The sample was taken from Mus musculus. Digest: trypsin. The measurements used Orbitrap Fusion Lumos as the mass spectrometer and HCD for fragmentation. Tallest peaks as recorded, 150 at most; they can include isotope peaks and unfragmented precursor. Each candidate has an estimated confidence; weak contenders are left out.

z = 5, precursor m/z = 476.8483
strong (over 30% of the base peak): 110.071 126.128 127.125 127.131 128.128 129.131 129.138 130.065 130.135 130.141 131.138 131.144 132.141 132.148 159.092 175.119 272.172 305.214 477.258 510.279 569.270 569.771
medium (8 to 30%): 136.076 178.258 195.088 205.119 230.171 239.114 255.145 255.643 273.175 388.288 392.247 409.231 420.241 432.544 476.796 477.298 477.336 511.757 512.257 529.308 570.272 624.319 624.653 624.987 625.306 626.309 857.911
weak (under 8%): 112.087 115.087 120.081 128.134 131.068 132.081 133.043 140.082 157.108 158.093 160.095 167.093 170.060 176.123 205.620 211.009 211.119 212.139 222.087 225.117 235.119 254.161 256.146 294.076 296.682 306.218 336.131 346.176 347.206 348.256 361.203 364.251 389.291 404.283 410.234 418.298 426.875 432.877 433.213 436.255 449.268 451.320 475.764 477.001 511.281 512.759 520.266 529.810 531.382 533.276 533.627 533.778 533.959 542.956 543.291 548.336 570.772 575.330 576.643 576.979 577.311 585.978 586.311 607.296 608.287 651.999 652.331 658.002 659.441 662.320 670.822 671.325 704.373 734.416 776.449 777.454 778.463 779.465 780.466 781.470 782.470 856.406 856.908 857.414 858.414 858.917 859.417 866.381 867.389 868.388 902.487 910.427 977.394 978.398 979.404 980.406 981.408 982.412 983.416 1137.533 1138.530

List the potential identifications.
(+304.21)-MREWDDWK(+304.21)DTHPR (firm)

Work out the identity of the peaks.
ion	m/z
y(1)	175.119
y(2)	272.172
y(3)	409.231
y(3) 2+	205.119
y(4)	510.279
y(4) 2+	255.643
y(5)	625.306
y(6) 2+	529.308
b(1)	436.255
b(2) 2+	296.682
b(3) 2+	361.203
b(5) 2+	511.757
b(6)	1137.533
b(6) 2+	569.270
b(8) 3+	585.978
b(9) 3+	624.319
b(10) 3+	658.002
y(1)-H2O	157.108
y(1)-NH3	158.093
y(2)-H2O	254.161
y(2)-NH3	255.145
y(5)-H2O	607.296
b(2)-NH3	575.330
b(3)-NH3	704.373
internal-TH-CO	211.119
internal-HP	235.119
internal-TH	239.114
internal-K(+304.21)D	548.336
internal-DWK(+304.21)	734.416
immonium H	110.071
immonium R-NH3	112.087
immonium W	159.092
intact tag	305.214
reporter	126.128
reporter	127.125
reporter	127.131
reporter	128.128
reporter	128.134
reporter	129.131
reporter	129.138
reporter	130.135
reporter	130.141
reporter	131.138
reporter	131.144
reporter	132.141
reporter	132.148
immonium W iso1	160.095
y(1) iso1	176.123
y(3) 2+ iso1	205.620
y(4) 2+ iso1	256.146
y(2) iso1	273.175
intact tag iso1	306.218
y(3) iso1	410.234
y(4) iso1	511.281
b(5) 2+ iso1	512.257
b(5) 2+ iso2	512.759
y(6) 2+ iso1	529.810
b(6) 2+ iso1	569.771
b(6) 2+ iso2	570.272
b(6) 2+ iso3	570.772
b(8) 3+ iso1	586.311
b(9) 3+ iso1	624.653
b(9) 3+ iso2	624.987
y(5) iso1	626.309
b(6) iso1	1138.530

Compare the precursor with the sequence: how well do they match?
Calculated m/z: 476.8481; error: +0.5 ppm.

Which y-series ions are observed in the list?
y1, y2, y3, y4, y5 and y6.

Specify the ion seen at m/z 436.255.
Peak m/z 436.255 -> b(1): the first residue (M), charge 1+.